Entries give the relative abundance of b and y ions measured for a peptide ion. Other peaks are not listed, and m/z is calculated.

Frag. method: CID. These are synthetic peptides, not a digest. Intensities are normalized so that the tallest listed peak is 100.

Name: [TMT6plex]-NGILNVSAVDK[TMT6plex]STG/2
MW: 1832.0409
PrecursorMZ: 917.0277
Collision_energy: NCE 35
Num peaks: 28
344.2131 15 b1
401.2346 22 b2
497.2744 6 y8(2+)
514.3187 44 b3
603.8300 15 y10(2+)
621.3769 100 y4
627.4027 30 b4
660.3721 4 y11(2+)
716.9141 7 y12(2+)
736.4039 31 y5
741.4457 57 b5
745.4248 67 y13(2+)
785.4719 52 b11(2+)
828.9879 31 b12(2+)
835.4723 26 y6
840.5141 50 b6
879.5117 94 b13(2+)
906.5094 9 y7
927.5461 11 b7
993.5414 63 y8
998.5832 15 b8
1092.6099 20 y9
1097.6516 19 b9
1206.6527 35 y10
1212.6786 80 b10
1319.7368 39 y11
1432.8209 4 y12
1489.8423 15 y13

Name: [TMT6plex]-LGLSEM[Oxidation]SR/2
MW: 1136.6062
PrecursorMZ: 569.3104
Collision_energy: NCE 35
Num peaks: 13
175.1190 12 y1
262.1510 6 y2
343.2543 44 b1
400.2757 20 b2
409.1864 44 y3
513.3598 45 b3
600.3918 17 b4
625.2610 17 y5
729.4344 100 b5
738.3451 16 y6
795.3665 65 y7
876.4698 31 b6
963.5018 26 b7

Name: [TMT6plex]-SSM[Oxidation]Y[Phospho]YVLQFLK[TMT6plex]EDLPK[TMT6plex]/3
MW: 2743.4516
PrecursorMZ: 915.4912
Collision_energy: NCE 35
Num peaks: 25
376.2757 7 y1
404.2343 1 b2
473.3285 12 y2
586.4125 17 y3
594.3737 2 y6(2+)
650.9156 3 y7(2+)
701.4395 4 y4
724.4499 5 y8(2+)
788.4792 4 y9(2+)
830.4821 5 y5
845.0212 4 y10(2+)
894.5554 100 y11(2+)
957.3627 2 b5
976.0871 1 y12(2+)
1022.5170 3 b12(2+)
1056.4310 2 b6
1080.0304 24 b13(2+)
1097.6019 1 y13(2+)
1136.5725 7 b14(2+)
1169.5151 2 b7
1171.1196 2 y14(2+)
1187.7400 3 y6
1214.6356 3 y15(2+)
1297.5737 1 b8
1300.8241 1 y7

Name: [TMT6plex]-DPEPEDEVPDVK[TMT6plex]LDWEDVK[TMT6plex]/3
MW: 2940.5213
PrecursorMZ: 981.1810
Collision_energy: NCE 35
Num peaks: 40
345.1971 37 b1
376.2757 12 y1
442.2499 2 b2
453.2502 2 y5(2+)
475.3441 54 y2
571.2925 32 b3
590.3711 12 y3
668.3453 2 b4
719.4137 6 y4
745.9346 6 y8(2+)
795.4688 73 y9(2+)
797.3879 11 b5
852.9822 2 y10(2+)
901.5087 71 y11(2+)
905.4930 100 y5
912.4148 50 b6
951.0428 13 y12(2+)
961.5116 5 b13(2+)
1015.5641 59 y13(2+)
1019.0251 55 b14(2+)
1020.5200 16 y6
1041.4574 20 b7
1073.0776 6 y14(2+)
1112.0647 3 b15(2+)
1133.6040 12 y7
1137.5989 1 y15(2+)
1140.5258 26 b8
1176.5861 12 b16(2+)
1186.1252 61 y16(2+)
1234.0995 86 b17(2+)
1237.5786 1 b9
1250.6466 1 y17(2+)
1283.6337 10 b18(2+)
1299.1730 92 y18(2+)
1352.6055 37 b10
1451.6740 3 b11
1490.8619 4 y8
1589.9303 4 y9
1704.9573 1 y10
1802.0100 9 y11

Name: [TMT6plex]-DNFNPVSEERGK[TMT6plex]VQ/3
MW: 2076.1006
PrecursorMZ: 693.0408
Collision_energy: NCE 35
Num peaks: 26
345.1971 22 b1
408.7663 31 y5(2+)
459.2401 22 b2
473.2876 98 y6(2+)
537.8089 2 y7(2+)
581.3249 9 y8(2+)
603.4027 7 y3
606.3085 24 b3
660.4242 40 y4
679.3855 20 y10(2+)
709.3491 18 b10(2+)
720.3514 100 b4
736.4069 24 y11(2+)
737.8598 4 b11(2+)
809.9412 24 y12(2+)
816.5253 4 y5
817.4042 7 b5
866.9626 96 y13(2+)
916.4726 36 b6
945.5679 7 y6
966.0230 7 b13(2+)
1003.5046 9 b7
1132.5472 29 b8
1161.6425 7 y8
1261.5898 13 b9
1357.7637 4 y10

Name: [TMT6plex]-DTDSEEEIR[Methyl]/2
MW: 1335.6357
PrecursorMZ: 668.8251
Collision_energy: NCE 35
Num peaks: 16
189.1346 2 y1
302.2187 61 y2
345.1971 14 b1
431.2613 11 y3
446.2448 4 b2
560.3038 21 y4
561.2718 83 b3
648.3038 7 b4
689.3464 2 y5
776.3785 70 y6
777.3464 49 b5
891.4054 6 y7
906.3890 30 b6
992.4531 16 y8
1035.4316 100 b7
1148.5156 20 b8

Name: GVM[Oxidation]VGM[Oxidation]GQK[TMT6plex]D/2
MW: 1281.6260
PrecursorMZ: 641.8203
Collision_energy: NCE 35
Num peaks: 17
304.1326 28 b3
403.2010 10 b4
440.7234 3 y6(2+)
460.2224 8 b5
490.2576 11 y7(2+)
491.3027 33 y2
563.7753 100 y8(2+)
575.3015 69 b9(2+)
607.2578 24 b6
613.3096 6 y9(2+)
619.3613 17 y3
664.2793 5 b7
676.3827 41 y4
792.3379 19 b8
823.4181 26 y5
880.4396 88 y6
979.5080 46 y7